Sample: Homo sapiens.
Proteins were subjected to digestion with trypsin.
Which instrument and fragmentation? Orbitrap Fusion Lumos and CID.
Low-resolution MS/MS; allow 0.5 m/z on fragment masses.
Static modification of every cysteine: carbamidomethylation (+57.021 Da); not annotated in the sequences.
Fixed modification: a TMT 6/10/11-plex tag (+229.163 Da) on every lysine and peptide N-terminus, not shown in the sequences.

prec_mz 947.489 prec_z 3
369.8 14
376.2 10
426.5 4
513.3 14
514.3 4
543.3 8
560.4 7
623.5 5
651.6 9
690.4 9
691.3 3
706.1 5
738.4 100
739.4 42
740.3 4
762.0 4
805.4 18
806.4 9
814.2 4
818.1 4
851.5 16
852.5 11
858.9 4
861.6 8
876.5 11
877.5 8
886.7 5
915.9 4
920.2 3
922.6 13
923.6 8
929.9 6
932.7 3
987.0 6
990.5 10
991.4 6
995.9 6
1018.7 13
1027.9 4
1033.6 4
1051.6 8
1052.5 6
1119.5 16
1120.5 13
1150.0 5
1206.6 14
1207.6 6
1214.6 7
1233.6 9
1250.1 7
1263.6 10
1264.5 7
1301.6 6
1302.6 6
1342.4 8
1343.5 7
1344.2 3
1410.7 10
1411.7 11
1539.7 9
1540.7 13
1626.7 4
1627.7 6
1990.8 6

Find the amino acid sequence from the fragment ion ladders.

A precursor at m/z 947.489 with charge 3+ means a neutral mass of 2839.445 Da.

y series, read from the C-terminus, starting from water plus a proton (19.018):
y1 376.2: +357.2 = K(+229.16)
y2 513.3: +137.1 = H
y4 738.4: +225.1 = a gap consistent with P + Q
y5 851.5: +113.1 = L/I
y6 922.6: +71.1 = A
y7 1051.6: +129.0 = E
y8 1214.6: +163.0 = Y
y9 1301.6: +87.0 = S
From: last y ion; to: whole peptide (MH+); difference: 1538.9 = an unread stretch

b ions, from the N-terminus, starting at a proton (1.007):
b(n) 543.3: +542.3 = an unread stretch
b(n) 690.4: +147.1 = F
b(n) 805.4: +115.0 = D
b(n) 876.5: +71.1 = A
b(n) 990.5: +114.0 = N
b(n) 1119.5: +129.0 = E
b(n) 1206.6: +87.1 = S
b(n) 1263.6: +57.0 = G
b(n) 1410.7: +147.1 = F
b(n) 1539.7: +129.0 = E
b(n) 1626.7: +87.0 = S

That gives <gap 542.3>FDANESGFESYEAL<gap 225.1>HK; these steps do not settle the rest. Any L could be I.

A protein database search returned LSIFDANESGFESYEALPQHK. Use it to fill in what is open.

Gap 542.3 -> [TMT6plex]-LSI (542.363)
Gap 225.1 -> PQ (225.111)
Its calculated mass is 2839.443 Da, and the precursor gives 2839.445.

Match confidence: 99%
Assignments:
369.8,y4^2+
376.2,y1
426.5,y5^2+
513.3,y2
514.3,y2 isotope
543.3,b3
651.6,y9^2+
690.4,b4
691.3,b4 isotope
706.1,b11^2+
738.4,y4
739.4,y4 isotope
805.4,b5
806.4,b5 isotope
814.2,b13^2+
818.1,y12^2+
851.5,y5
852.5,y5 isotope
861.6,y13^2+
876.5,b6
877.5,b6 isotope
922.6,y6
923.6,y6 isotope
990.5,b7
991.4,b7 isotope
1018.7,y16^2+
1033.6,y7-18
1051.6,y7
1052.5,y7 isotope
1119.5,b8
1120.5,b8 isotope
1150.0,y18^2+
1206.6,b9
1207.6,b9 isotope
1214.6,y8
1250.1,y20^2+
1263.6,b10
1264.5,b10 isotope
1301.6,y9
1410.7,b11
1539.7,b12
1626.7,b13